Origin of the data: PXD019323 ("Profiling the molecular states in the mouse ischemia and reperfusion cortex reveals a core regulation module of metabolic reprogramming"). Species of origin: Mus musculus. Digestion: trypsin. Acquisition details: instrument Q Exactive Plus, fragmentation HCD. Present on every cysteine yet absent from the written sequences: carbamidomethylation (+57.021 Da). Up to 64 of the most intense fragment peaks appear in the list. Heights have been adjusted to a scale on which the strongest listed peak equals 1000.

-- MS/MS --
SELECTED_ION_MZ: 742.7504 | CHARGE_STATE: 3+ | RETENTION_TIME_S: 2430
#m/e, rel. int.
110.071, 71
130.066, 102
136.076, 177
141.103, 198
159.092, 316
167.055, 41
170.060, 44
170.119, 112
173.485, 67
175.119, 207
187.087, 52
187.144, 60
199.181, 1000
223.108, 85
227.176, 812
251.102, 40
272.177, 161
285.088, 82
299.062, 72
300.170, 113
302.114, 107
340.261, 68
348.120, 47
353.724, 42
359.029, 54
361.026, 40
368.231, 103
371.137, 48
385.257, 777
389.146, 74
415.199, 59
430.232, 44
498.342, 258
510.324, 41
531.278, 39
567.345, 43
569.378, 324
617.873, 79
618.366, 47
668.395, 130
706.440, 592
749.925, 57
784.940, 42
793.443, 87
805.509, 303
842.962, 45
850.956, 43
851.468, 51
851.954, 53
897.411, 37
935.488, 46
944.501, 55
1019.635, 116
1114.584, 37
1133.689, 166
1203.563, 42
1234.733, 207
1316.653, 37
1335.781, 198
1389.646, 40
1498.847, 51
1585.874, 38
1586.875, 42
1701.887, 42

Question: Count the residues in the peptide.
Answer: 18 amino acid residues.

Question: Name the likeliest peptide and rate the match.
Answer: LIIWDSYTTNK(hib)VHAIPLR 0.90

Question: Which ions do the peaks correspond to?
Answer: {"imm(H)": 110.071, "imm(Y)": 136.076, "imm(W)": 159.092, "y1": 175.119, "a2": 199.181, "int SY-CO": 223.108, "b2": 227.176, "int SY": 251.102, "int IW-CO": 272.177, "int IW": 300.170, "int WD": 302.114, "b3": 340.261, "y6²⁺": 353.724, "y3-NH3": 368.231, "int WDS-H2O": 371.137, "y3": 385.257, "int WDS": 389.146, "int IWD": 415.199, "int TNK(hib)": 430.232, "y4": 498.342, "y8²⁺": 510.324, "int TTNK(hib)": 531.278, "y9²⁺": 567.345, "y5": 569.378, "y10²⁺": 617.873, "y11²⁺": 668.395, "y6": 706.440, "y12²⁺": 749.925, "y13²⁺": 793.443, "y7": 805.509, "y14²⁺": 850.956, "y15-NH3²⁺": 935.488, "y8": 1019.635, "y9": 1133.689, "y10": 1234.733, "y11": 1335.781, "y12": 1498.847, "y13": 1585.874, "y13 13C": 1586.875}